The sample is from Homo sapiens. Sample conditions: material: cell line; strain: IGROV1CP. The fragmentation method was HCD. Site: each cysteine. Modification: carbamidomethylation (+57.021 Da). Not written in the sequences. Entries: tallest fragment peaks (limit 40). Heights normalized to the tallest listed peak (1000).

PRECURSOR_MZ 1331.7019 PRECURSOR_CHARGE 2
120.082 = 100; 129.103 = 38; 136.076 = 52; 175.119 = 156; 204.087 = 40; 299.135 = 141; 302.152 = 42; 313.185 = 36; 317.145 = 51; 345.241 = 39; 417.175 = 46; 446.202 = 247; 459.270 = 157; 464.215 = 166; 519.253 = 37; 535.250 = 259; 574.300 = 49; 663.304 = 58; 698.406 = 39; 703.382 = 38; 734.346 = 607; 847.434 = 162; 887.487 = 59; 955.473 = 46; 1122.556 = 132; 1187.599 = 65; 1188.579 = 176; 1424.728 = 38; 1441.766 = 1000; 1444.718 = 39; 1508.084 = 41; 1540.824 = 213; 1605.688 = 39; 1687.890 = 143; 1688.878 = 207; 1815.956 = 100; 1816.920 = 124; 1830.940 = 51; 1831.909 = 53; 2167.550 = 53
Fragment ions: 1441.77: y(13), 734.35: b(7), 535.25: b(5), 446.20: b(4)-H2O, 1540.82: y(14), 464.22: b(4), 847.43: b(8), 459.27: y(4), 175.12: y(1), 1687.89: y(15), 299.14: b(3)-H2O, 1122.56: b(10), 1815.96: y(16), 120.08: imm F, 887.49: y(8), 663.30: b(6), 317.15: b(3), 574.30: y(5), 1424.73: y(13)-NH3, 313.19: internal-QAL
Likeliest peptide: [Carbamyl]-TATFAQALQFVPETQVSLLDNGLR
Estimated confidence: 99%
PTMs: carbamylation on the N-terminus | Formula: C118H188N32O38 | Mass error: +4.9 ppm | Bond coverage: 13 of 23 | Protein: Cytochrome b-c1 complex subunit 1, mitochondrial (UQCRC1, P31930) | Protein positions: 35-58 | Measured neutral mass: 2661.389 Da | Order not fixed by the main ion series: T1-T3, P12-V16, S17-L19, N21-L23